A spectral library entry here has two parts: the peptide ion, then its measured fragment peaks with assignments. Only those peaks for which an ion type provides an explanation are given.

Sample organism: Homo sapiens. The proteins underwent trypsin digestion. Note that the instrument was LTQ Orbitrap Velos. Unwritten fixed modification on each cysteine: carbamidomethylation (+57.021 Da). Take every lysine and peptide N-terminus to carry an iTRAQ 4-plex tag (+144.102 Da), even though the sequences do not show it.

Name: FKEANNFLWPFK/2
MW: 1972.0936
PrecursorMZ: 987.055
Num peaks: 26
120.081 17 imm F
145.108 30 whole tag
159.092 37 imm W
229.094 2 int NN
264.187 2 a(1)
274.189 2 y(1)-NH3
291.215 85 y(1)
292.178 2 b(1)
402.250 2 int KE
420.272 2 y(2)-H2O
438.284 54 y(2)
482.776 13 y(6)-NH3^2
487.766 2 b(6)-H2O^2
488.262 4 b(6)-NH3^2
496.774 64 b(6)^2
535.337 100 y(3)
564.376 13 b(2)
570.308 12 b(7)^2
665.426 6 a(3)
693.419 22 b(3)
704.391 4 y(4)-NH3
721.418 12 y(4)
764.459 7 b(4)
878.501 14 b(5)
975.511 2 b(6)-NH3
992.539 14 b(6)
Match confidence: very strong

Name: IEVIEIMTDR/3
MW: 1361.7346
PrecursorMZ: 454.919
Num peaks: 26
102.055 12 imm E
104.053 9 imm M
145.108 13 whole tag
158.093 6 y(1)-NH3
175.119 51 y(1)
215.139 6 int IE-CO
217.083 3 int TD
217.137 4 int IM-CO
243.135 4 int IE
245.132 2 int IM
258.194 9 b(1)
273.119 6 y(2)-NH3
290.146 6 y(2)
359.243 4 a(2)
374.165 5 y(3)-NH3
387.237 46 b(2)
391.194 39 y(3)
458.309 15 a(3)
486.305 100 b(3)
504.224 10 y(4)-H2O
522.234 59 y(4)
599.388 20 b(4)
635.317 30 y(5)
728.431 25 b(5)
746.347 10 y(6)-H2O
764.358 12 y(6)
Match confidence: very strong

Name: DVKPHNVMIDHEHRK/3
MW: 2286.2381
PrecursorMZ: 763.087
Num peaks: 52
110.071 9 imm H
207.125 2 int PH-CO
214.119 2 int NV
235.120 17 int PH
252.110 3 int HN
260.137 19 b(1)
267.109 5 int HE
291.216 16 y(1)
292.692 9 y(3)^2
372.273 3 int VK
417.229 7 y(5)-NH3^2
425.743 100 y(5)^2
433.262 11 b(5)^2
447.319 6 y(2)
448.230 5 int PHNV
474.741 2 y(6)-NH3^2
483.257 7 y(6)^2
490.283 83 b(6)^2
539.818 55 b(7)^2
560.269 3 int HEHR
567.351 7 y(3)-NH3
579.273 6 int PHNVM
584.376 41 y(3)
603.408 14 a(3)
605.335 22 b(8)^2
631.404 49 b(3)
643.692 7 y(13)^3
654.856 6 y(9)^2
661.883 3 b(9)^2
676.712 60 y(14)^3
692.357 3 int PHNVMI
696.393 4 y(4)-NH3
703.359 4 y(10)-NH3^2
711.876 14 y(10)^2
713.421 14 y(4)
719.394 13 b(10)^2
757.085 19 p-H2O^3
771.896 2 y(11)-NH3^2
780.405 10 y(11)^2
787.920 3 b(11)^2
819.924 10 y(12)-H2O^2
820.421 13 y(12)-NH3^2
828.932 57 y(12)^2
833.452 5 y(5)-NH3
850.479 44 y(5)
865.516 5 b(5)
965.508 14 y(6)
979.568 3 b(6)
1078.594 7 y(7)
1209.634 14 y(8)
1308.699 4 y(9)
1437.785 6 b(10)
Match confidence: very strong

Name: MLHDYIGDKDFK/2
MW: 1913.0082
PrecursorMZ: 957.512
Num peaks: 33
110.071 37 imm H
136.076 3 imm Y
145.108 64 whole tag
223.156 9 int LH-CO
248.156 28 a(1)
251.105 3 int DY-CO
251.151 13 int LH
253.094 24 int HD
276.151 62 b(1)
279.098 2 int DY
291.216 45 y(1)
361.240 7 a(2)
366.178 13 int LHD
388.233 17 int DK
389.235 28 b(2)
416.156 6 int HDY
438.285 100 y(2)
498.300 22 a(3)
503.257 3 int DKD
526.293 11 b(3)
529.242 5 int LHDY
535.305 3 y(3)-H2O
536.291 2 y(3)-NH3
553.311 12 y(3)
560.281 18 int GDKD
637.355 2 y(8)^2
641.322 59 b(4)
776.392 7 a(5)
804.387 7 b(5)
825.511 24 y(4)
997.559 8 y(6)
1273.701 2 y(8)
1388.723 1 y(9)
Match confidence: very strong

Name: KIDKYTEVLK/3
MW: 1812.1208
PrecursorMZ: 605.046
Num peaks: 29
136.076 4 imm Y
291.216 78 y(1)
323.214 11 b(3)^2
404.300 37 y(2)
417.308 7 b(1)
459.313 25 b(4)^2
501.318 8 int IDK
503.369 34 y(3)
530.390 6 b(2)
540.845 26 b(5)^2
575.858 5 y(7)-H2O^2
582.362 21 b(6)-H2O^2
584.864 100 y(7)^2
591.370 8 b(6)^2
599.048 33 p-H2O^3
614.407 5 y(4)-H2O
632.413 23 y(4)
642.384 15 y(8)^2
645.421 75 b(3)
646.883 9 b(7)-H2O^2
655.889 64 b(7)^2
689.917 3 y(9)-H2O^2
698.919 19 y(9)^2
705.424 28 b(8)^2
733.459 32 y(5)
761.970 8 b(9)^2
896.525 12 y(6)
1168.718 5 y(7)
1265.736 5 y(8)-H2O
Match confidence: very strong

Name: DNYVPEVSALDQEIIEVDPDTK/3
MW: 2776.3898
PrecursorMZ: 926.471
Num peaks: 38
145.108 2 whole tag
199.109 2 int PE-CO
199.181 2 int II-CO
213.088 1 int DP
215.138 2 int EI-CO
227.103 6 int PE
227.174 1 int II
229.119 3 int EV
240.099 1 int QE-H2O
243.134 7 int EI
244.092 7 int DQ
258.109 7 int QE
260.135 2 b(1)
291.216 11 y(1)
300.154 1 int ALD
302.676 3 y(4)^2
326.172 6 int VPE
355.123 1 int DQE-H2O
356.219 1 int EII
357.176 3 int LDQ
371.194 3 int QEI
373.136 7 int DQE
374.181 5 b(2)
374.252 2 y(2)-H2O
392.263 57 y(2)
484.239 2 int PEVSA
507.290 4 y(3)
509.248 17 a(3)
537.243 55 b(3)
586.331 4 y(4)-H2O
604.343 87 y(4)
608.317 12 a(4)
636.312 100 b(4)
719.370 19 y(5)
818.440 11 y(6)
862.406 11 b(6)
947.483 9 y(7)
961.477 5 b(7)
Match confidence: very strong